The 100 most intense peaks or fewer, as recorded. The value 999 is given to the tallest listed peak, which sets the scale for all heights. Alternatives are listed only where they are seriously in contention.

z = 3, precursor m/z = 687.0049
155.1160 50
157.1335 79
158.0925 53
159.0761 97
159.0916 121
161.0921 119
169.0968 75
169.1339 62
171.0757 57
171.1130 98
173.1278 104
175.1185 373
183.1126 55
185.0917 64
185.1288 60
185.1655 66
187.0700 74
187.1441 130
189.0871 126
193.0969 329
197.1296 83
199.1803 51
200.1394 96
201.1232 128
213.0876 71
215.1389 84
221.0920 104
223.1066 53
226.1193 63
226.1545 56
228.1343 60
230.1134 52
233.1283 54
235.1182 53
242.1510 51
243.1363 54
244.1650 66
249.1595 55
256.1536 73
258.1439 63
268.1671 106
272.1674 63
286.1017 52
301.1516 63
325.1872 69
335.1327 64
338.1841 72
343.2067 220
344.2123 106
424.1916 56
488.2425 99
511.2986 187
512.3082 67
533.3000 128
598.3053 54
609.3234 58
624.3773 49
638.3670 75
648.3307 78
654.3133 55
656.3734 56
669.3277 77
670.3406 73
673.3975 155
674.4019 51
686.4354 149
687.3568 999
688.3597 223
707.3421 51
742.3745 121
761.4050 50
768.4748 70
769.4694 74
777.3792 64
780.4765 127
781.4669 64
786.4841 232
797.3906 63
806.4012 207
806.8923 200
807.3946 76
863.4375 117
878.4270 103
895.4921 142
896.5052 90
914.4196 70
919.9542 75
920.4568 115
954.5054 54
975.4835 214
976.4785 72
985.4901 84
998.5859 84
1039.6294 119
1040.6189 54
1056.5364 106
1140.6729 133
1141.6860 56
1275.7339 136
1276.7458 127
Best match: GYNIETLTVAPTEDASLSR, carrying a sodium ion in place of a proton (+21.982 Da) at an undetermined site (90%)
Source protein: Acetolactate synthase small subunit (ilvH, Q1LPX8)
Protein positions: 27-45
Species: Cupriavidus metallidurans
Assigned peaks: 158.0925 y1-NH3 | 175.1185 y1 | 193.0969 a2 | 221.0920 b2 | 268.1671 VAP internal | 335.1327 b3 | 488.2425 y9++ | 533.3000 y5 | 648.3307 y6 | 777.3792 y7 | 797.3906 y15-H2O++ | 806.4012 y15++ | 878.4270 y8 | 914.4196 b8 | 919.9542 y17++ | 920.4568 y17++ M+1 | 975.4835 y9 | 976.4785 y9 M+1

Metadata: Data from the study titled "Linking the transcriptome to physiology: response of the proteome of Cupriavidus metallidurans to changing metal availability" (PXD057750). The sample is from Cupriavidus metallidurans CH34. Enzyme used for proteolysis: trypsin. Which instrument and fragmentation? Orbitrap Exploris 480 and HCD.